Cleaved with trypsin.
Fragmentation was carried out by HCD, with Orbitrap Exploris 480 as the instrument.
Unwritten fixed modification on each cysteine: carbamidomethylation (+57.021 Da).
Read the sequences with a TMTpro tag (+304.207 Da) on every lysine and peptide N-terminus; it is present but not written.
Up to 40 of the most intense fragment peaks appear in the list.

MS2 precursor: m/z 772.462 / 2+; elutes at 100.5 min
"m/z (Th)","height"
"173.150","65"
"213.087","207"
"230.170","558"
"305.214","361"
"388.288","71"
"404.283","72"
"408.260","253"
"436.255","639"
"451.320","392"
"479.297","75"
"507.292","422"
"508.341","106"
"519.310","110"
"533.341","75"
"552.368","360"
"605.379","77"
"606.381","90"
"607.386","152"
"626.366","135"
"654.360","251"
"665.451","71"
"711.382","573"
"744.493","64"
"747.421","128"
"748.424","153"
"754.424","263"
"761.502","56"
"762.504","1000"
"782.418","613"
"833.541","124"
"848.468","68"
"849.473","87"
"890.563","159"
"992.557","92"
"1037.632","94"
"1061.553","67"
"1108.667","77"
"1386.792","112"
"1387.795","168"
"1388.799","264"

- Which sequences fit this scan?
  MAFGAPLTK
Est. probability: 99%

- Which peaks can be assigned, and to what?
  y4 (762.504), b1 (436.255), b5 (782.418), b4 (711.382), b2 (507.292), y1 (451.320), intact tag (305.214), y2 (552.368), a5 (754.424), a1 (408.260), b3 (654.360), y6 (890.563), a3 (626.366), y5 (833.541), y7 (1037.632), b7 (992.557), y8 (1108.667), a2 (479.297), y3 (665.451), y4-H2O (744.493)

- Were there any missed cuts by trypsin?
  None present.